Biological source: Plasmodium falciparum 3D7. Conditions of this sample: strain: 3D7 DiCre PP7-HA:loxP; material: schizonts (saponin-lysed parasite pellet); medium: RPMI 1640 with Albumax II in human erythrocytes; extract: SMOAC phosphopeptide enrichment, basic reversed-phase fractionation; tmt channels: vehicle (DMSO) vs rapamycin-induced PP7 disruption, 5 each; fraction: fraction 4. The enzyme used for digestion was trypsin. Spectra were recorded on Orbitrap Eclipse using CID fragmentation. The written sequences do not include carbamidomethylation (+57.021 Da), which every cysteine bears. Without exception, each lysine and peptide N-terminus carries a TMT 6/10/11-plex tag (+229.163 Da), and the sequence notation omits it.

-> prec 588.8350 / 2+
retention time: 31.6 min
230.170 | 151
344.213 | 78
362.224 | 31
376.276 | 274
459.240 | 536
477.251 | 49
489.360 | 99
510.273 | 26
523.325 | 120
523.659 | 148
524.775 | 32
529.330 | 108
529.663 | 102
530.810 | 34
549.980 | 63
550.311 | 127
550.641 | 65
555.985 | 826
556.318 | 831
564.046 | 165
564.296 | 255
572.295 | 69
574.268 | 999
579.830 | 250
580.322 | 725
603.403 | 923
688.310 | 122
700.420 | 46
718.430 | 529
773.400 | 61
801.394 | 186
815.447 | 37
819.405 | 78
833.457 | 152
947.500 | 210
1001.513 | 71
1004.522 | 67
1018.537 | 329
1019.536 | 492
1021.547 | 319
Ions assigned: b4 (574.268), y3 (603.403), prec-NH3^2 (580.322), b3 (459.240), y4 (718.430), y1 (376.276), prec-H2O^2 (579.830), b6 (801.394), y5 (833.457), intact tag (230.170), b5 (688.310), y2 (489.360), b2 (344.213), a6 (773.400), y4-H2O (700.420), y5-H2O (815.447)
Shortlist: {"GGDDNIK": 0.95}
Mods: only the fixed ones
Intensity explained: 53%
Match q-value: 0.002
From protein: Exonuclease 1 (PF3D7_0725000, Q8IBK1)
Species: Plasmodium falciparum
Order not shown by the fragments: G1-G2